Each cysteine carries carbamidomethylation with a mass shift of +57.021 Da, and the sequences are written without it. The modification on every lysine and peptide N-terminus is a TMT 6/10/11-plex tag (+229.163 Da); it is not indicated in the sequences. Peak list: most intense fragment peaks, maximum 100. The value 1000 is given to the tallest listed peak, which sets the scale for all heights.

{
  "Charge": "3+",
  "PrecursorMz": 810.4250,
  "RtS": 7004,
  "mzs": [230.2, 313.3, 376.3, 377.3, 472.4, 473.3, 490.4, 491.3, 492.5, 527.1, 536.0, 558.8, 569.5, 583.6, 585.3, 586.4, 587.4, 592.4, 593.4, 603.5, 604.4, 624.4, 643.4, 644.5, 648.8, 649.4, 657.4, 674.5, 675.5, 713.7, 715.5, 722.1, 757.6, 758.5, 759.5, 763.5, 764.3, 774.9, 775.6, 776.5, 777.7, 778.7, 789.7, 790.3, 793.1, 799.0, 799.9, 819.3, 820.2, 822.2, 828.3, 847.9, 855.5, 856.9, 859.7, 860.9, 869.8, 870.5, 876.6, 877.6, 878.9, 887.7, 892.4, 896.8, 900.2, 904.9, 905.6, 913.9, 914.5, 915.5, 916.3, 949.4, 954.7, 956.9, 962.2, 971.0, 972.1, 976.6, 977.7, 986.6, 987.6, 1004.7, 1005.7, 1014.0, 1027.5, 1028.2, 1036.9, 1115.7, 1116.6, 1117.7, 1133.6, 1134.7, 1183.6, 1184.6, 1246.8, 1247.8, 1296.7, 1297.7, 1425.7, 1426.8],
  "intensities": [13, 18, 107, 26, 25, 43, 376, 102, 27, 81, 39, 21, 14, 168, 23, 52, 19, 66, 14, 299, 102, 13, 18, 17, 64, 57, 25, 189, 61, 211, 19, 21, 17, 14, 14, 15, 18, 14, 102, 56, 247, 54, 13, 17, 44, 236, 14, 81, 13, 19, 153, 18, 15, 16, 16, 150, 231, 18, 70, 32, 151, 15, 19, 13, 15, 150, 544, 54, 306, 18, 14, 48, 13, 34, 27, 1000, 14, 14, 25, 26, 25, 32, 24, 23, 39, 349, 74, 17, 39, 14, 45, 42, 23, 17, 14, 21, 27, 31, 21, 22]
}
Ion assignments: y_1 +K at 376.3 | y_2 +N at 490.4 | y_3 +L at 603.5 | y_4 +A at 674.5 | y_5 +T at 775.6 | y_6 +T at 876.6 | y_7 +Q at 1004.7 | y_8 +E at 1133.6 | b_9 at 1183.6 | b_9(2+) at 592.4 | b_10 +I at 1296.7 | b_10(2+) at 648.8 | b_11 +E at 1425.7 | b_11(2+) at 713.7 | b_12(2+) +Q at 777.7 | b_13(2+) +T at 828.3 | b_14(2+) +T at 878.9 | b_17(2+) +ALN at 1027.5 | y_2-H2O at 472.4 | y_2-NH3 at 473.3 | y_3-NH3 at 586.4 | y_4-NH3 at 657.4 | y_7-H2O at 986.6 | y_8-NH3 at 1116.6 | b_9-H2O(2+) at 583.6 | b_15-H2O(2+) at 904.9 | b_13-H2O(2+) or b_13-NH3(2+) at 819.3 | b_14-H2O(2+) or b_14-NH3(2+) at 869.8 | y_1 13C at 377.3 | y_2 13C at 491.3 | y_3-NH3 13C at 587.4 | y_3 13C at 604.4 | y_4 13C at 675.5 | y_5 13C at 776.5 | y_6 13C at 877.6 | y_7 13C at 1005.7 | y_8-NH3 13C at 1117.7 | b_9 13C at 1184.6 | b_11 13C at 1426.8
Suggested sequence: DHDDAAESLIEQTTALNK
ID confidence: secure
PTMs: only the fixed ones | Theoretical neutral mass: 2428.2487 Da | Precursor mass error: +1.8 ppm | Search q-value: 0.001 | From protein: FGFR1 oncogene partner 2 (FGFR1OP2, Q9NVK5) | Neutral mass: 2428.253 Da

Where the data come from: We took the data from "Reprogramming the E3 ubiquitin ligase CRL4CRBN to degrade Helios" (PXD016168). The sample is from Homo sapiens. The sample: run type: fraction series; strain: Jurkat; material: cells; health: T-cell acute lymphoblastic leukemia cell line; time: 4 hours; tmt channels: vehicle (DMSO) x3, ALV1 1 µM, ALV2 1 µM; fraction: 24. The peptides come from proteins digested with trypsin. Mass spectrometer: Orbitrap Fusion Lumos. Fragmentation method: CID. Fragment tolerance: 0.5 m/z.